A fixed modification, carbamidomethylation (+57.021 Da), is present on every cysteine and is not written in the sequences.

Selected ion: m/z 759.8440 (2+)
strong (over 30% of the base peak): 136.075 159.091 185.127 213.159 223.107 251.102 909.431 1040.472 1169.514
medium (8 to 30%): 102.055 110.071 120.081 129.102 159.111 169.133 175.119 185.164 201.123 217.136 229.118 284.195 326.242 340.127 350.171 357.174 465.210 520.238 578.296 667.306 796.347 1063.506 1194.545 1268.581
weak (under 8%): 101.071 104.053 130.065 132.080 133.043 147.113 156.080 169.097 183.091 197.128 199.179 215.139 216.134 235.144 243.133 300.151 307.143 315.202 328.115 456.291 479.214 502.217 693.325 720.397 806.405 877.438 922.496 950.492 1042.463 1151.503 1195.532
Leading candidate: SYVEMLEFYGDR[+10.0083]
Confidence in the match: 99%
Other possibilities: none close
Elemental formula: C62[13C]6H97N11[15N]4O22S
Precursor error: -0.1 ppm
Explained intensity: 57%
Cleavages seen: 10 of 11
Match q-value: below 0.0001
Protein: TATA box-binding protein-associated factor RNA polymerase I subunit A (TAF1A, Q15573)
Position in protein: 242-253
Residues whose order the peaks leave open: S1-Y2
Marked peaks: {"185.127": "y1", "300.151": "y2", "357.174": "y3", "520.238": "y4", "667.306": "y5", "796.347": "y6", "909.431": "y7", "1040.472": "y8", "1169.514": "y9", "1268.581": "y10", "251.102": "b2", "350.171": "b3", "479.214": "b4", "1151.503": "y9-H2O", "223.107": "a2", "201.123": "internal-VE-CO", "215.139": "internal-LE-CO", "229.118": "internal-VE", "243.133": "internal-LE", "102.055": "Imm-E", "104.053": "Imm-M", "120.081": "Imm-F", "136.075": "Imm-Y"}

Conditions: Biological source: Homo sapiens. Recorded for this sample: strain: HEK293T; material: nuclear extract pull-down; extract: mononucleosome pull-down, in-gel digest; bait: H2AK119ub1 mononucleosome and unmodified H2A mononucleosome mixed. Protein digestion was performed with trypsin. MS instrument: Q Exactive | fragmentation: HCD.